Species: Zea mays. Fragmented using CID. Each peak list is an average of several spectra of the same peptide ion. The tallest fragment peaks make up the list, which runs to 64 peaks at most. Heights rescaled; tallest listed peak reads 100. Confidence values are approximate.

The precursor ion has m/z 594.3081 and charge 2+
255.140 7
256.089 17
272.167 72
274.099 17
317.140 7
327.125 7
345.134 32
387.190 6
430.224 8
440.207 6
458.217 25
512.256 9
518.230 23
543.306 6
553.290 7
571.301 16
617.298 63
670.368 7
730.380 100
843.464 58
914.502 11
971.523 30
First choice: DTGALLVMDPR - 99%
Monoisotopic mass: 1186.6016 Da
Bond coverage: 8 of 10
Order not shown by the fragments: D1-T2, P10-R11
Assigned peaks:
255.140 7 y2-NH3
256.089 17 b3-H2O
272.167 72 y2
274.099 17 b3
317.140 7 a4
327.125 7 b4-H2O
345.134 32 b4
387.190 6 y3
430.224 8 a5
440.207 6 b5-H2O
458.217 25 b5
512.256 9 ?
518.230 23 y4
543.306 6 a6
553.290 7 b6-H2O
571.301 16 b6
617.298 63 y5
670.368 7 b7
730.380 100 y6
843.464 58 y7
914.502 11 y8
971.523 30 y9